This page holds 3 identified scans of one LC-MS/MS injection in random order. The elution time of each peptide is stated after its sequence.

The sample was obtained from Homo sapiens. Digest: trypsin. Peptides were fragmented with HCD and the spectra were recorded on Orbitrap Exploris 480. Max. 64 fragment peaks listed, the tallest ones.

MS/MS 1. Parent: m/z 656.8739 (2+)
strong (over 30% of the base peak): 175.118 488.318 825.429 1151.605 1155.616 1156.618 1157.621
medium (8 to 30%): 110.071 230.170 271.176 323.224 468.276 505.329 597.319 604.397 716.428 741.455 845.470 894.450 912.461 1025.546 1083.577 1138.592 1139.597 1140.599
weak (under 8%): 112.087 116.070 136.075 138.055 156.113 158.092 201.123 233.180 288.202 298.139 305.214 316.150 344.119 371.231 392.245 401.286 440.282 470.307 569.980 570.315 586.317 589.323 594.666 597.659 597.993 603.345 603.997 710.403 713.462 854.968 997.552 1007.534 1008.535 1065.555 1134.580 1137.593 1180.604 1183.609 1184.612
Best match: [+304.2071]-YEIN[+0.9840]SLIR (0.99)
Peak assignments: 175.118 [y1] | 288.202 [y2] | 401.286 [y3] | 488.318 [y4] | 603.345 [y5] | 716.428 [y6] | 845.470 [y7] | 468.276 [b1] | 597.319 [b2] | 710.403 [b3] | 825.429 [b4] | 912.461 [b5] | 1025.546 [b6] | 158.092 [y1-17] | 271.176 [y2-17] | 470.307 [y4-18] | 586.317 [y5-17] | 894.450 [b5-18] | 1007.534 [b6-18] | 440.282 [a1] | 997.552 [a6] | 201.123 [internal SL] | 298.139 [internal IN[+0.9840]S-18] | 316.150 [internal IN[+0.9840]S] | 112.087 [imm R-17] | 136.075 [imm Y] | 305.214 [cleaved tag] | 1008.535 [b6-18 13C]
Recorded at 81.3 min

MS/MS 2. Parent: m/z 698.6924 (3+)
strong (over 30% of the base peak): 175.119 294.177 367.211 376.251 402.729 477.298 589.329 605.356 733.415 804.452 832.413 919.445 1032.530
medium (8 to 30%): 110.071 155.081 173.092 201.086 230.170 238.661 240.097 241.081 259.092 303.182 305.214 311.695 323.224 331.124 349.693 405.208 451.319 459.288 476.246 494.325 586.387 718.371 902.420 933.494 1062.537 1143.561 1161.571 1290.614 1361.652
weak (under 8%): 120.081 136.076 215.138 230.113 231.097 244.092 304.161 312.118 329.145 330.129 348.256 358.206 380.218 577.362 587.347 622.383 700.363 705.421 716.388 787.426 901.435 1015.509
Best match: [+304.2071]-ATQQAEQ[+0.9840]LSNELATER (0.99)
Peak assignments: 175.119 [y1] | 304.161 [y2] | 405.208 [y3] | 476.246 [y4] | 589.329 [y5] | 718.371 [y6] | 832.413 [y7] | 919.445 [y8] | 1032.530 [y9] | 1161.571 [y10] | 1290.614 [y11] | 1361.652 [y12] | 376.251 [b1] | 477.298 [b2] | 605.356 [b3] | 733.415 [b4] | 804.452 [b5] | 933.494 [b6] | 1062.537 [b7] | 230.113 [y4-17^2+] | 700.363 [y6-18] | 901.435 [y8-18] | 902.420 [y8-17] | 1015.509 [y9-17] | 1143.561 [y10-18] | 459.288 [b2-18] | 587.347 [b3-18] | 716.388 [b4-17] | 787.426 [b5-17] | 348.256 [a1] | 577.362 [a3] | 705.421 [a4] | 155.081 [internal AT-18] | 173.092 [internal AT] | 201.086 [internal AE] | 231.097 [internal TE] | 241.081 [internal EQ[+0.9840]-18] | 244.092 [internal NE] | 259.092 [internal EQ[+0.9840]] | 312.118 [internal AEQ[+0.9840]-18] | 329.145 [internal QAE] | 330.129 [internal AEQ[+0.9840]] | 331.124 [internal SNE] | 305.214 [cleaved tag]
Recorded at 70.8 min

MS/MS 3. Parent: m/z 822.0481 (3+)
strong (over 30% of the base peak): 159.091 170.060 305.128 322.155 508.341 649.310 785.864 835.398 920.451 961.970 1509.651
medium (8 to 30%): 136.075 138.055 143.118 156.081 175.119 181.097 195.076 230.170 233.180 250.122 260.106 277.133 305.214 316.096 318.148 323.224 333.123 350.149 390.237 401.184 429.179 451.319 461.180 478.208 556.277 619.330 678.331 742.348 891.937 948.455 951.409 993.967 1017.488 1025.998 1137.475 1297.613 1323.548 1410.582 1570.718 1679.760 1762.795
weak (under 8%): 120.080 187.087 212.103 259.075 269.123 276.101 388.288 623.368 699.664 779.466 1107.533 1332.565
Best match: WYQM[+15.9949]GIVSWGEGC[+57.0215]DRDGK[+304.2071] (0.99)
Peak assignments: 451.319 [y1] | 508.341 [y2] | 623.368 [y3] | 779.466 [y4] | 390.237 [y4^2+] | 556.277 [y7^2+] | 1297.613 [y9] | 649.310 [y9^2+] | 742.348 [y10^2+] | 1570.718 [y11] | 785.864 [y11^2+] | 835.398 [y12^2+] | 891.937 [y13^2+] | 920.451 [y14^2+] | 993.967 [y15^2+] | 350.149 [b2] | 478.208 [b3] | 961.970 [y15-64^2+] | 461.180 [b3-17] | 322.155 [a2] | 276.101 [internal QM[+15.9949]] | 318.148 [internal M[+15.9949]GI] | 333.123 [internal QM[+15.9949]G] | 136.075 [imm Y] | 159.091 [imm W] | 305.214 [cleaved tag]
Recorded at 69.0 min